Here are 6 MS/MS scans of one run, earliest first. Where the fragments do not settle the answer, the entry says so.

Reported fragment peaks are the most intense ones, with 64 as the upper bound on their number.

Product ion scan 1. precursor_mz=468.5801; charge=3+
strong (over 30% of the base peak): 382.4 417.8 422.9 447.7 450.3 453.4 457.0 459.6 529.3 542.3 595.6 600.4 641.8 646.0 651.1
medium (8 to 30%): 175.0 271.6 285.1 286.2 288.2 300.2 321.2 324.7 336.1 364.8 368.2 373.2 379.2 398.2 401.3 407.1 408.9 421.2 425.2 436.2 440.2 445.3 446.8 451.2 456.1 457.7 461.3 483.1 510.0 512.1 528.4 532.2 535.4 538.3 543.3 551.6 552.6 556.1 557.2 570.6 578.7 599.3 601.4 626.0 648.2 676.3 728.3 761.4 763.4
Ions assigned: 379.2 = y3 +MTK, 542.3 = y4 +Y, 321.2 = y5²⁺ +V, 728.3 = y6 +S, 364.8 = y6²⁺, 595.6 = y9²⁺ +K(+57.02)EF, 646.0 = y10²⁺ +T, 529.3 = b4, 676.3 = b5 +F, 763.4 = b6 +S, 382.4 = b6²⁺, 422.9 = b7-H2O²⁺, 543.3 = y4 13C
Proposed sequence: LTK(+57.02)EFSVYMTK (weak, 55%); or LTKE(+57.02)FSVYMTK (very weak, 20%); or other (very weak, 25%)
The doubt is over which residue is modified.

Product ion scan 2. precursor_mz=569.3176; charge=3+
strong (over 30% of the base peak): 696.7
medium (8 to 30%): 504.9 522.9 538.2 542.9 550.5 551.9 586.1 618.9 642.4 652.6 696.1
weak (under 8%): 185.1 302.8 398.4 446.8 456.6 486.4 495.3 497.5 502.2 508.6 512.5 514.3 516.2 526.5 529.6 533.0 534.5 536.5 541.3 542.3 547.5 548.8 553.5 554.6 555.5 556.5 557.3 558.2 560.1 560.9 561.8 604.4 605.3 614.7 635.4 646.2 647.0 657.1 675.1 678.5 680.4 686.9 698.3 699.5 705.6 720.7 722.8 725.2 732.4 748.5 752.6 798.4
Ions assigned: 604.4 = y5, 504.9 = y9²⁺, 698.3 = b6, 551.9 = b10²⁺, 542.9 = b10-H2O²⁺, 605.3 = y5 13C
Proposed sequence: (+57.02)-GQDIKVPPPLPQFGR (weak, 55%); or GQDIK(+57.02)VPPPLPQFGR (very weak, 10%); or other (very weak, 35%)
The doubt is over which residue is modified.

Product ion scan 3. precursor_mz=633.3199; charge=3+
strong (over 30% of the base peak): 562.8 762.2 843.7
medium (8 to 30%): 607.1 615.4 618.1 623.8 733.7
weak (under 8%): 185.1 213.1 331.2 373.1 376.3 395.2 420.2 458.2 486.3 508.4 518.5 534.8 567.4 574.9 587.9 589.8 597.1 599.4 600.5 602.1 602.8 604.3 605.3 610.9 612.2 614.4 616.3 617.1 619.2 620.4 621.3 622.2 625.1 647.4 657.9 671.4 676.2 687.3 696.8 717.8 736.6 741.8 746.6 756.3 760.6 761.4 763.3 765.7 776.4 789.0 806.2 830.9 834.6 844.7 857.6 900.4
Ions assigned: 762.2 = y12²⁺, 843.7 = y13²⁺ +Y, 562.8 = y13³⁺, 213.1 = b2 +VL, 376.3 = b3 +Y
Proposed sequence: VLYPNDNFFEGK(+57.02)ELR (very weak, 20%); or VLYPNDNFFE(+57.02)GKELR (very weak, 5%); or VLYPNDNFFEGKE(+57.02)LR (very weak, 5%); or other (moderate, 70%)
The doubt is over which residue is modified.

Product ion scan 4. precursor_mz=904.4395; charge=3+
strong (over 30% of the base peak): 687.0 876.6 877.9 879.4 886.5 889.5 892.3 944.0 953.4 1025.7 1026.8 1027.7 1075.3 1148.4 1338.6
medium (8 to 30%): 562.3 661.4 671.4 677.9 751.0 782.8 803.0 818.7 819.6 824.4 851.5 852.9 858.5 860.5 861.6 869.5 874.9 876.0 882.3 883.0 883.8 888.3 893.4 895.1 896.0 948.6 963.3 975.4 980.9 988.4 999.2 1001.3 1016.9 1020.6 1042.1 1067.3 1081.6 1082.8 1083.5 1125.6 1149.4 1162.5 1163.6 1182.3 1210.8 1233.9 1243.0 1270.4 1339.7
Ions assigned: 671.4 = y6, 1162.5 = y10, 687.0 = y12²⁺ +PL, 751.0 = y13²⁺ +Q, 879.4 = y15²⁺ +QE, 944.0 = y16²⁺ +E, 1025.7 = y17²⁺ +Y, 562.3 = b4, 661.4 = b5 +V, 824.4 = b6 +Y, 953.4 = b7 +E, 1081.6 = b8 +Q, 1338.6 = b10 +EQ, 1020.6 = b16²⁺, 1125.6 = b18²⁺ +PI, 1182.3 = b19²⁺ +L, 889.5 = b14-H2O²⁺, 1075.3 = y18²⁺ or y9, 1163.6 = y10 13C, 1339.7 = b10 13C
Proposed sequence: YVWLVYEQEQPLSC(+57.02)DEPILSNK at M+1 (strong, 90%)
Mods: carbamidomethylation on C14 | Bonds covered: 11 of 21 | Protein match: Phosphatidylethanolamine-binding protein 1 (Pebp1, P70296) | Protein positions: 120-141 | Residues whose order the peaks leave open: Y1-L4, P11-L12, S13-E16, P17-I18, S20-K22

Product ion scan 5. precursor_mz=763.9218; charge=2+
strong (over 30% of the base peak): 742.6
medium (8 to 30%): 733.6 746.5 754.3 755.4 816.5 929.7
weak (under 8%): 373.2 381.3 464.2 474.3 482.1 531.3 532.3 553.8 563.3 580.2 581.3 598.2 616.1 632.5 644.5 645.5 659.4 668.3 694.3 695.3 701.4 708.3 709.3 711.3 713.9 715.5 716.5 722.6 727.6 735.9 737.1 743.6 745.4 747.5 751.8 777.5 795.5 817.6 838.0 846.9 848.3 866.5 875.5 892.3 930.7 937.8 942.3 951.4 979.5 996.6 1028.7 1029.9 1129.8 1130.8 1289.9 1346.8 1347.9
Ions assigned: 373.2 = y3 +ILK, 474.3 = y4 +T, 531.3 = y5 +G, 644.5 = y6 +L, 715.5 = y7 +A, 816.5 = y8 +T, 929.7 = y9 +L, 1028.7 = y10 +V, 1129.8 = y11 +T, 1289.9 = y12 +C(+57.02), 1346.8 = y13 +G, 598.2 = b5, 711.3 = b6 +L, 580.2 = b5-H2O, 581.3 = b5-NH3, 694.3 = b6-NH3, 532.3 = y5 13C, 695.3 = b6-NH3 13C, 716.5 = y7 13C, 817.6 = y8 13C, 930.7 = y9 13C, 1029.9 = y10 13C, 1130.8 = y11 13C, 1347.9 = y13 13C
Proposed sequence: (+43.01)-HGC(+57.02)TVLTALGTILK (strong, 90%)
Mods: carbamylation on the N-terminus and carbamidomethylation on C3 | Bonds covered: 11 of 13 | Protein match: Myoglobin (Mb, P04247) | Protein positions: 65-78 | Residues whose order the peaks leave open: I12-K14

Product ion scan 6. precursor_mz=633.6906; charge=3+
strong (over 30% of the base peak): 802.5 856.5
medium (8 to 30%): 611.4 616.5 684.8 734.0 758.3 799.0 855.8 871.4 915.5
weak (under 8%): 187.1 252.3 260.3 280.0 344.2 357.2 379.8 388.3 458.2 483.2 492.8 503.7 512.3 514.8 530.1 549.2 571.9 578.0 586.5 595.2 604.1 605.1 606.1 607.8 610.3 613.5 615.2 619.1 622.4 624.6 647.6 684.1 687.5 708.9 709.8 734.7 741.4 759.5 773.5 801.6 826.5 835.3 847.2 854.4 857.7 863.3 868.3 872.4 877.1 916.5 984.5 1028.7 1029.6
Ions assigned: 687.5 = y5, 344.2 = y5²⁺, 758.3 = y6 +A, 871.4 = y7 +L, 984.5 = y8 +L, 492.8 = y8²⁺, 615.2 = b6, 915.5 = b9 +GDK, 514.8 = b10²⁺ +L, 872.4 = y7 13C, 916.5 = b9 13C
Proposed sequence: TGTLELGDKLLAID(+57.02)NIR (very weak, 35%); or other (moderate, 65%)

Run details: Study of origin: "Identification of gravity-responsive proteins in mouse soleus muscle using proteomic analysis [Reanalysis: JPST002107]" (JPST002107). Organism(s): Mus musculus. Proteins were cut into peptides with trypsin. Measured on LTQ Orbitrap Elite (CID). MS2 resolution: low (0.5 m/z tolerance).